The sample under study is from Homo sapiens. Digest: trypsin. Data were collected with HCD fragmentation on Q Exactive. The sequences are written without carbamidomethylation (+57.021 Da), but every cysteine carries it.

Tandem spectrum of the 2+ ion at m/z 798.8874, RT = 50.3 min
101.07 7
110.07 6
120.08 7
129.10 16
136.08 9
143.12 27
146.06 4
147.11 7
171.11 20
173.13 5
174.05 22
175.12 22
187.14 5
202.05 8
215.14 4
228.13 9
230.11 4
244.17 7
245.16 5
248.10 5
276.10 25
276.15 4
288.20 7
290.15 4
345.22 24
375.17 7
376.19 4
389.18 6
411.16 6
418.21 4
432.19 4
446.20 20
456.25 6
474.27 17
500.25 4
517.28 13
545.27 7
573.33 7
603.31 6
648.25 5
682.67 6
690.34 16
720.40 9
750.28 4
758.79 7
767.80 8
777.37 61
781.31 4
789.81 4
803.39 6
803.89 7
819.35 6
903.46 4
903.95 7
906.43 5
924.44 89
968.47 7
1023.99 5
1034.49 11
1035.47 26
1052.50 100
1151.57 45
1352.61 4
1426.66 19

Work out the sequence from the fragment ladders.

From precursor m/z 798.8874 and charge 2+, the neutral mass comes to 1595.760 Da.

y series, reading in from the C-terminus, initial value water plus a proton (19.018):
y1 175.12: +156.10 = R
y2 288.20: +113.08 = L/I
y3 345.22: +57.02 = G
y4 474.27: +129.05 = E
y5 603.31: +129.04 = E
y6 690.34: +87.03 = S
y7 777.37: +87.03 = S
y8 924.44: +147.07 = F
y9 1052.50: +128.06 = Q
y10 1151.57: +99.07 = V
y12 1426.66: +275.09 = a gap that could be M(+15.99) + Q
Interval from the last y ion to the full peptide (MH+): 170.11 = a gap that could be A + V, or G + L/I

The b series is read from the N-terminus and starts from a proton (1.007):
b2 171.11: +170.10 = a gap that could be A + V, or G + L/I
b3 228.13: +57.02 = G
b ion 446.20: +218.07 = a gap that could be A + M(+15.99), or M + S
b ion 545.27: +99.07 = V

These steps get as far as <gap 170.10>G<gap 218.07>VQFSSEEGLR, leaving the gaps open. Each L may be isoleucine.

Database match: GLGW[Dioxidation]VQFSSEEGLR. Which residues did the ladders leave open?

GL weighs 170.106, for the gap of 170.10.
W[Dioxidation] weighs 218.069, for the gap of 218.07.
Peptide mass: 1595.758 Da (calculated).

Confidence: very likely
Annotation:
* 101.07 = imm(Q)
* 120.08 = imm(F)
* 143.12 = a2
* 171.11 = b2
* 175.12 = y1
* 228.13 = b3
* 248.10 = internal GW[Dioxidation]-CO
* 276.10 = internal GW[Dioxidation]
* 288.20 = y2
* 345.22 = y3
* 375.17 = internal GW[Dioxidation]V
* 389.18 = internal LGW[Dioxidation]
* 418.21 = a4
* 446.20 = b4
* 456.25 = y4-H2O
* 474.27 = y4
* 517.28 = a5
* 545.27 = b5
* 603.31 = y5
* 690.34 = y6
* 777.37 = y7
* 906.43 = y8-H2O
* 924.44 = y8
* 1034.49 = y9-H2O
* 1035.47 = y9-NH3
* 1052.50 = y9
* 1151.57 = y10
* 1352.61 = y11-NH3
* 1426.66 = y12